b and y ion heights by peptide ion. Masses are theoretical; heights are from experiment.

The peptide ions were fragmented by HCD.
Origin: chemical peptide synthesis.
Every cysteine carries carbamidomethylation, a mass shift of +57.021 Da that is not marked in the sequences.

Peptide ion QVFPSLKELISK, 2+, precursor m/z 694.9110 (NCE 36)
147.113 -> 36 = y1+ / 228.134 -> 88 = b2+ / 234.145 -> 61 = y2+ / 347.229 -> 14 = y3+ / 375.203 -> 24 = b3+ / 459.287 -> 5 = y8++ /
460.313 -> 18 = y4+ / 507.813 -> 50 = y9++ / 581.348 -> 18 = y10++ / 589.356 -> 18 = y5+ / 717.451 -> 21 = y6+ / 830.535 -> 12 = y7+ /
917.567 -> 27 = y8+ / 1014.619 -> 100 = y9+ / 1161.688 -> 34 = y10+

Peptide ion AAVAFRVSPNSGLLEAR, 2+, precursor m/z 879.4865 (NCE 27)
143.081 -> 3 = b2+ / 175.119 -> 30 = y1+ / 242.150 -> 14 = b3+ / 246.156 -> 100 = y2+ / 313.187 -> 11 = b4+ / 375.199 -> 4 = y3+ /
488.283 -> 3 = y4+ / 579.307 -> 3 = b12++ / 616.357 -> 11 = b6+ / 635.849 -> 4 = b13++ / 658.388 -> 3 = y6+ / 715.425 -> 6 = b7+ /
723.397 -> 4 = y13++ / 745.420 -> 4 = y7+ / 756.912 -> 3 = b15++ / 792.431 -> 3 = b16++ / 802.457 -> 12 = b8+ / 859.463 -> 6 = y8+ /
956.516 -> 18 = y9+ / 1013.553 -> 3 = b10+ / 1043.548 -> 28 = y10+ / 1142.616 -> 17 = y11+ / 1157.606 -> 5 = b12+ / 1270.690 -> 7 = b13+ /
1383.774 -> 4 = b14+ / 1512.817 -> 38 = b15+ / 1583.854 -> 8 = b16+

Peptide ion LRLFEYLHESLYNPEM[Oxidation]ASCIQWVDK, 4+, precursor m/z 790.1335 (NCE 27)
147.113 -> 4 = y1+ / 262.140 -> 14 = y2+ / 361.208 -> 6 = y3+ / 474.734 -> 3 = y7++ / 518.250 -> 2 = y8++ / 536.801 -> 2 = b8++ /
547.287 -> 13 = y4+ / 560.291 -> 2 = b13+++ / 592.642 -> 2 = b14+++ / 601.322 -> 6 = b9++ / 627.286 -> 5 = y10++ / 644.838 -> 8 = b10++ /
659.388 -> 2 = b5+ / 675.346 -> 10 = y5+ / 701.380 -> 17 = b11++ / 737.358 -> 2 = b18+++ / 740.334 -> 12 = y12++ / 782.912 -> 23 = b12++ /
788.430 -> 10 = y6+ / 839.933 -> 100 = b13++ / 948.461 -> 12 = y7+ / 1035.493 -> 16 = y8+ / 1062.017 -> 3 = b17++ / 1106.530 -> 15 = y9+ /
1253.565 -> 15 = y10+

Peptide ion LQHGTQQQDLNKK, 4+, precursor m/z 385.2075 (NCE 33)
147.113 -> 57 = y1+ / 190.108 -> 12 = b3++ / 242.150 -> 9 = b2+ / 251.671 -> 41 = y4++ / 275.208 -> 55 = y2+ / 309.184 -> 5 = y5++ /
333.172 -> 25 = b6++ / 379.209 -> 17 = b3+ / 389.251 -> 100 = y3+ / 397.201 -> 22 = b7++ / 436.230 -> 14 = b4+ / 464.572 -> 7 = b12+++ /
502.335 -> 78 = y4+ / 537.278 -> 24 = b5+ / 580.307 -> 11 = y10++ / 617.362 -> 89 = y5+ / 632.307 -> 5 = b11++ / 665.337 -> 25 = b6+ /
745.420 -> 21 = y6+ / 793.395 -> 12 = b7+ / 873.479 -> 7 = y7+

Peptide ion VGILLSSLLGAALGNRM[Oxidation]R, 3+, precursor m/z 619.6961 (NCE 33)
157.097 -> 4 = b2+ / 175.119 -> 4 = y1+ / 270.181 -> 36 = b3+ / 383.265 -> 12 = b4+ / 481.253 -> 5 = y9++ / 537.795 -> 7 = y10++ /
594.338 -> 5 = y11++ / 637.854 -> 21 = y12++ / 681.370 -> 100 = y13++ / 737.912 -> 94 = y14++ / 794.454 -> 64 = y15++ / 850.996 -> 5 = y16++ /
879.506 -> 24 = y17++

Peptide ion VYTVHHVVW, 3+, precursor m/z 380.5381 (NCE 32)
205.097 -> 100 = y1+ / 263.139 -> 23 = b2+ / 304.166 -> 15 = y2+ / 364.187 -> 16 = b3+ / 369.190 -> 29 = b6++ / 418.724 -> 4 = b7++ /
600.314 -> 42 = b5+ / 677.352 -> 5 = y5+ / 737.373 -> 82 = b6+ / 836.441 -> 12 = b7+

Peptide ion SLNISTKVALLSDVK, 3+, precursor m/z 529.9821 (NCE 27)
147.113 -> 6 = y1+ / 201.123 -> 20 = b2+ / 246.181 -> 13 = y2+ / 315.166 -> 11 = b3+ / 337.708 -> 1 = y6++ / 361.208 -> 1 = y3+ /
372.716 -> 1 = b7++ / 428.250 -> 4 = b4+ / 448.240 -> 11 = y4+ / 457.769 -> 1 = b9++ / 486.808 -> 1 = y9++ / 515.282 -> 1 = b5+ /
537.332 -> 4 = y10++ / 561.324 -> 14 = y5+ / 580.848 -> 35 = y11++ / 616.330 -> 1 = b6+ / 637.390 -> 16 = y12++ / 671.882 -> 3 = b13++ /
674.408 -> 15 = y6+ / 694.411 -> 100 = y13++ / 744.425 -> 3 = b7+ / 745.445 -> 11 = y7+ / 843.493 -> 4 = b8+ / 844.514 -> 7 = y8+ /
914.531 -> 6 = b9+ / 1027.615 -> 3 = b10+ / 1160.688 -> 3 = y11+

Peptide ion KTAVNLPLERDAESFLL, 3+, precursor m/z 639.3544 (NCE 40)
132.102 -> 100 = y1+ / 230.150 -> 16 = b2+ / 245.186 -> 47 = y2+ / 301.187 -> 8 = b3+ / 400.255 -> 17 = b4+ / 514.298 -> 11 = b5+ /
619.349 -> 9 = b11++ / 627.382 -> 29 = b6+ / 654.867 -> 10 = b12++ / 719.388 -> 33 = b13++ / 762.904 -> 37 = b14++ / 836.439 -> 11 = b15++

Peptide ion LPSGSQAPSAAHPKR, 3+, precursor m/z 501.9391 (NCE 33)
175.119 -> 20 = y1+ / 211.144 -> 12 = b2+ / 269.166 -> 8 = y4++ / 298.176 -> 4 = b3+ / 303.214 -> 2 = y2+ / 304.685 -> 3 = y5++ /
340.204 -> 4 = y6++ / 355.198 -> 1 = b4+ / 383.720 -> 4 = y7++ / 400.267 -> 66 = y3+ / 432.246 -> 54 = y8++ / 442.230 -> 1 = b5+ /
467.764 -> 23 = y9++ / 531.794 -> 3 = y10++ / 537.326 -> 24 = y4+ / 552.775 -> 5 = b12++ / 570.288 -> 4 = b6+ / 575.310 -> 9 = y11++ /
603.821 -> 30 = y12++ / 608.363 -> 14 = y5+ / 641.325 -> 6 = b7+ / 647.337 -> 64 = y13++ / 679.400 -> 11 = y6+ / 695.863 -> 19 = y14++ /
766.432 -> 16 = y7+ / 825.410 -> 1 = b9+ / 863.485 -> 100 = y8+ / 896.447 -> 3 = b10+ / 934.522 -> 19 = y9+ / 967.484 -> 3 = b11+ /
1062.580 -> 2 = y10+ / 1293.666 -> 1 = y13+

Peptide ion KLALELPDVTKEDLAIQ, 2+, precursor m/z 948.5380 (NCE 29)
147.076 -> 33 = y1+ / 242.186 -> 10 = b2+ / 260.160 -> 27 = y2+ / 313.223 -> 12 = b3+ / 331.198 -> 5 = y3+ / 426.307 -> 19 = b4+ /
444.282 -> 3 = y4+ / 555.350 -> 37 = b5+ / 559.309 -> 1 = y5+ / 668.434 -> 100 = b6+ / 726.901 -> 25 = b13++ / 765.487 -> 3 = b7+ /
783.443 -> 22 = b14++ / 816.446 -> 6 = y7+ / 818.961 -> 50 = b15++ / 875.503 -> 53 = b16++ / 880.514 -> 9 = b8+ / 884.491 -> 2 = y16++ /
917.494 -> 7 = y8+ / 979.582 -> 20 = b9+ / 1016.562 -> 4 = y9+ / 1080.630 -> 17 = b10+ / 1131.589 -> 2 = y10+ / 1208.725 -> 4 = b11+ /
1228.642 -> 43 = y11+ / 1337.767 -> 3 = b12+ / 1341.726 -> 9 = y12+ / 1452.794 -> 3 = b13+ / 1470.769 -> 3 = y13+ / 1636.916 -> 3 = b15+

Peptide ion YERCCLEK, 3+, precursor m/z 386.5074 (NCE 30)
147.113 -> 44 = y1+ / 276.155 -> 14 = y2+ / 389.239 -> 10 = y3+ / 433.205 -> 46 = y6++ / 497.726 -> 100 = y7++ / 549.270 -> 5 = y4+ /
709.301 -> 5 = y5+ / 769.276 -> 5 = b5+

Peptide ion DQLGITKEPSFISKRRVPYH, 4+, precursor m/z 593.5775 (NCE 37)
156.077 -> 37 = y1+ / 244.093 -> 55 = b2+ / 319.140 -> 2 = y2+ / 357.177 -> 3 = b3+ / 414.198 -> 3 = b4+ / 416.193 -> 4 = y3+ /
496.281 -> 7 = y12+++ / 521.799 -> 1 = y8++ / 527.282 -> 1 = b5+ / 539.295 -> 1 = y13+++ / 578.341 -> 4 = y9++ / 581.993 -> 3 = y14+++ /
615.676 -> 5 = y15+++ / 651.875 -> 7 = y10++ / 653.371 -> 2 = y16+++ / 671.362 -> 2 = y5+ / 672.378 -> 14 = y17+++ / 695.391 -> 11 = y11++ /
710.072 -> 10 = y18+++ / 743.917 -> 100 = y12++ / 808.439 -> 48 = y13++ / 872.486 -> 24 = y14++ / 885.468 -> 2 = b8+ / 923.010 -> 34 = y15++ /
979.552 -> 1 = y16++ / 1008.063 -> 3 = y17++